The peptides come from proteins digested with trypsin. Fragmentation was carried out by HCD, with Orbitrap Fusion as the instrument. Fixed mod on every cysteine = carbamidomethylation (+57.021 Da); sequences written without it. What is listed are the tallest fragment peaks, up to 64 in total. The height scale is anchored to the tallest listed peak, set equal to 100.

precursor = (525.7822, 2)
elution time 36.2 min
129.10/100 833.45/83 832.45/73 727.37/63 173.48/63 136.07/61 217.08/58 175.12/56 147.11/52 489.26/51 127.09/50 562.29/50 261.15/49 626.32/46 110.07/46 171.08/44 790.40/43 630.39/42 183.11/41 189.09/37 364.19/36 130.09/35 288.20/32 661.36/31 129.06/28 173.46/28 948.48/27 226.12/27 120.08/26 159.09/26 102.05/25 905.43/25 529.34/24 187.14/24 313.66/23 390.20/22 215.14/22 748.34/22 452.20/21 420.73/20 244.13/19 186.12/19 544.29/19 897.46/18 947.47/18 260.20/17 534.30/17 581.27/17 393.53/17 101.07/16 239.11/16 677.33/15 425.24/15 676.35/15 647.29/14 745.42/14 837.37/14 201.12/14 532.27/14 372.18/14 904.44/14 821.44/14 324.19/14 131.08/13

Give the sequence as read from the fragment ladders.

A neutral mass of 1049.550 Da follows from the precursor at m/z 525.7822 with charge 2+.

The y ladder begins at 19.018 (water plus a proton) and is read from the C-terminus:
y1 147.11: +128.09 = K
y2 261.15: +114.04 = N
y3 390.20: +129.05 = E
y4 489.26: +99.06 = V
y5 626.32: +137.06 = H
y6 727.37: +101.05 = T
Last y ion to whole peptide (MH+): 323.19 = unidentified residues

b ions, from the N-terminus, starting at a proton (1.007):
b? 324.19: +323.18 = unidentified residues
b? 425.24: +101.05 = T
b? 562.29: +137.05 = H
b? 661.36: +99.07 = V
b? 790.40: +129.04 = E
b? 904.44: +114.04 = N
From the last b ion up to MH+ less water: 128.11 = K

Putting the steps together: (323.18 Da)THVENK. This is not a full sequence.

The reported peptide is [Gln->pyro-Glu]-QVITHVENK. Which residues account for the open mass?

[Gln->pyro-Glu]-QVI accounts for the 323.18 gap (calc. 323.185).
Its calculated mass is 1049.551 Da, and the precursor gives 1049.550.

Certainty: almost certain
Interpreted peaks: 101.07: imm(Q); 102.05: imm(E); 110.07: imm(H); 129.10: y1-H2O; 130.09: y1-NH3; 147.11: y1; 183.11: a2; 244.13: y2-NH3; 261.15: y2; 313.66: y5²⁺; 324.19: b3; 364.19: y6²⁺; 372.18: y3-H2O; 390.20: y3; 420.73: y7²⁺; 425.24: b4; 489.26: y4; 534.30: a5; 544.29: b5-H2O; 562.29: b5; 626.32: y5; 661.36: b6; 727.37: y6; 790.40: b7; 904.44: b8
Another precursor seems to contribute: TDSDTQLIR [z=2] - 175.12: y1; 217.08: b2; 288.20: y2; 529.34: y4; 630.39: y5; 745.42: y6; 832.45: y7; 947.47: y8